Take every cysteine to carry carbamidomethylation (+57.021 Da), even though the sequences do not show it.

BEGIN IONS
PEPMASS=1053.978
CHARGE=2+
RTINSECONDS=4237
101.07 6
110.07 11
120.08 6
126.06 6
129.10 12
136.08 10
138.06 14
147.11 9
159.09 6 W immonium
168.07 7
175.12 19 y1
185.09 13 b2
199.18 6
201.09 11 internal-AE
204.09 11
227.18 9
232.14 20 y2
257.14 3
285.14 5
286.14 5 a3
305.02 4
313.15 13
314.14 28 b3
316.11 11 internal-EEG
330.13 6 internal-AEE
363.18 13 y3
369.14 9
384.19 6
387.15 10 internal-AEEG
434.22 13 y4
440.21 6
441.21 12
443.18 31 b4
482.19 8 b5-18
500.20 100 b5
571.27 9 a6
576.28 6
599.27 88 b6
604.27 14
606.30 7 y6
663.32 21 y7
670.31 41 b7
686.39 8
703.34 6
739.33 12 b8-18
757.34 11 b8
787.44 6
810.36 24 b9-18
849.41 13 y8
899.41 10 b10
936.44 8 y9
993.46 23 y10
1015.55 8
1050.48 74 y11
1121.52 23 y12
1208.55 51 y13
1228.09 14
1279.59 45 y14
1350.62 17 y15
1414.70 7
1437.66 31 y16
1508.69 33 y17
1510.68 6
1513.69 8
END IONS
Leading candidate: (ac)-AAEEGVASAASAGGSWGTAAMGR
Confidence: 0.99
PTMs: acetylation on the N-terminus; Molecular formula: C86H135N27O33S; Monoisotopic mass: 2105.9436 Da; Backbone bonds with an ion: 20 of 22; Source protein: Spatacsin (SPG11, Q96JI7); Residues: 2-24; Protein's organism: Homo sapiens; Residues the ladder does not order: A1-A2, T18-A19

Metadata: Origin (species): Homo sapiens. Sample conditions: material: kidney tissue; method: LC-MS/MS, Q Exactive HF. The digesting enzyme was trypsin. For these spectra the fragmentation method was HCD.